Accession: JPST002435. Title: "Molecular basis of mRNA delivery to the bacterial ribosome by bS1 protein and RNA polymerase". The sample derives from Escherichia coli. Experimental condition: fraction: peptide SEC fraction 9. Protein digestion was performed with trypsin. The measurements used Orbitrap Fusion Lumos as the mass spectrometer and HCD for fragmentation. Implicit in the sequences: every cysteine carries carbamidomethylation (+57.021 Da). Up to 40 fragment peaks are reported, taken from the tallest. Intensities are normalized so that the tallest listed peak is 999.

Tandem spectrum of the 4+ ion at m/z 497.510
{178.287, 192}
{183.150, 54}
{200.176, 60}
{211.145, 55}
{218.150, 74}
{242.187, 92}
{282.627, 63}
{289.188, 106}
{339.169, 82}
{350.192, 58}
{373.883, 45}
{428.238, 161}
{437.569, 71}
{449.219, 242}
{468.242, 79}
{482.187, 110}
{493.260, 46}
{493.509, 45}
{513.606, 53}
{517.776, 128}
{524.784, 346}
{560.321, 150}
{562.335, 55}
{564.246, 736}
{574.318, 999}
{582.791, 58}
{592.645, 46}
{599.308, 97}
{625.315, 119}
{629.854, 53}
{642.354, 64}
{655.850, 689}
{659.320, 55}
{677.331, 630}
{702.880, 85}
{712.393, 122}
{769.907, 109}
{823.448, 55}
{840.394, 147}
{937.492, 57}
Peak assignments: a2 = 183.15, b2 = 211.15, y2 = 218.15, y5 2+ = 282.63, y3 = 289.19, y6 2+ = 339.17, b9 3+ = 350.19, b11 3+ = 437.57, y4 = 449.22, b13 3+ = 513.61, b9 2+ = 524.78, y5 = 564.25, b10 2+ = 574.32, y10 2+ = 582.79, y16 3+ = 625.32, b11 2+ = 655.85, y6-H2O = 659.32, y6 = 677.33, b12 2+ = 712.39, b13 2+ = 769.91, b7 = 823.45, y7 = 840.39
Sequences that fit:
#1 LPYSKPHPQVYLDCAAK | 99%
Formula: C91H139N23O25S
Monoisotopic mass: 1986.0033 Da
Explained intensity: 76%
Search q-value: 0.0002
Observed mass: 1986.011 Da
Residues the ladder does not order: Y3-H7, P8-Q9, A16-K17